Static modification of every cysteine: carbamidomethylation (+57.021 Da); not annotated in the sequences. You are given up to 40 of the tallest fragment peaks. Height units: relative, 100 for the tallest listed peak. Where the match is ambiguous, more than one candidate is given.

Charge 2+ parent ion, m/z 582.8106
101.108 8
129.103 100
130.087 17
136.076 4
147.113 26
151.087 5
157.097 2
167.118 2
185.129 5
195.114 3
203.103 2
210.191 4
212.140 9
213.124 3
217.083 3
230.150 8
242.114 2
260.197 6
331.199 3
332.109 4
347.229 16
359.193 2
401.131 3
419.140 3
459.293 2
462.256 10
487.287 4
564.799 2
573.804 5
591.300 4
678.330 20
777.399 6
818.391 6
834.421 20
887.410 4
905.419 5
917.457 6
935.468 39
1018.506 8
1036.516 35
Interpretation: KTTGVSEDSLK
ID confidence: 99%
Error: +2.8 ppm
Cleavages seen: 10 of 10
Source protein: Spectrin alpha chain, non-erythrocytic 1-like (LOC116308157, A0A6P8J9G7)
Protein positions: 2256-2266
Order not fixed by the main ion series: none
Marked peaks: y1 at 147.11; y2 at 260.20; y3 at 347.23; y4 at 462.26; y5 at 591.30; y6 at 678.33; y7 at 777.40; y8 at 834.42; y9 at 935.47; y10 at 1036.52; b2 at 230.15; b3 at 331.20; b5 at 487.29; b8 at 818.39; b9 at 905.42; b10 at 1018.51; y1-H2O at 129.10; y1-NH3 at 130.09; y9-H2O at 917.46; b2-H2O at 212.14; b2-NH3 at 213.12; b9-H2O at 887.41; a1 at 101.11; a5 at 459.29; p-H2O++ at 573.80; internal GV at 157.10; internal TT at 203.10; internal SE at 217.08; internal SED at 332.11; internal TTGV at 359.19; internal SEDS at 419.14

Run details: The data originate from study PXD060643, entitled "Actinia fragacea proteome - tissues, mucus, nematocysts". The sample derives from Actinia fragacea. The proteins had been digested by trypsin. The spectra come from Q Exactive HF, and fragmentation was by HCD.